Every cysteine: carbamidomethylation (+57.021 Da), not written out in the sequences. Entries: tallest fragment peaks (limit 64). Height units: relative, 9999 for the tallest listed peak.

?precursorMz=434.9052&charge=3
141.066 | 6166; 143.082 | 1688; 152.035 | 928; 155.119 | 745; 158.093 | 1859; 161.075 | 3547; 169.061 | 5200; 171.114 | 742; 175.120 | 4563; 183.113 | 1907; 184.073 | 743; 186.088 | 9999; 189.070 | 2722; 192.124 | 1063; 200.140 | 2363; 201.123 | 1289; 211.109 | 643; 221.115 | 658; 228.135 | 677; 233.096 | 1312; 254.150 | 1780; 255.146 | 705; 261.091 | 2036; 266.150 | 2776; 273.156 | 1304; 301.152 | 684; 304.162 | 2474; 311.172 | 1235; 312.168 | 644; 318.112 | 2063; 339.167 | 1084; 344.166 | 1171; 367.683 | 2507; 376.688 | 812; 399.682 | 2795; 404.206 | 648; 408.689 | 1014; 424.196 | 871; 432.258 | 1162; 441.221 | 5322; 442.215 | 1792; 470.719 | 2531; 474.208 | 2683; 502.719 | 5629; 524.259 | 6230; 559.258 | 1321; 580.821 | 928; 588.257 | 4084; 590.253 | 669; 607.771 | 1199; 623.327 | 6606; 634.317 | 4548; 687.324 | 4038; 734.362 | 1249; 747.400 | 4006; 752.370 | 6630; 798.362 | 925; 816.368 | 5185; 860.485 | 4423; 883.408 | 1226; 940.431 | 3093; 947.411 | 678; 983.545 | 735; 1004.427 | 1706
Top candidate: AAGSGVLLSDKER
Match confidence: secure
Modifications: none | Chemical formula: C54H95N17O20 | Monoisotopic mass: 1301.6939 Da | Cleavages seen: 7 of 12 | Source protein: NAD(P)-binding domain-containing protein (CHLRE_06g269050v5, A0A2K3DN68) | Order not fixed by the main ion series: G3-V6, S9-D10
Identified fragments: 175.12 y1, 304.16 y2, 432.26 y3, 634.32 y5, 747.40 y6, 860.49 y7, 580.82 y11++, 143.08 b2, 158.09 y1-NH3

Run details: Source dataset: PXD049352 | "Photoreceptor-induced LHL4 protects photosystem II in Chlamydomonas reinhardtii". The sample originates from Chlamydomonas reinhardtii. Proteins were digested with trypsin. Instrument of acquisition: Orbitrap Exploris 480.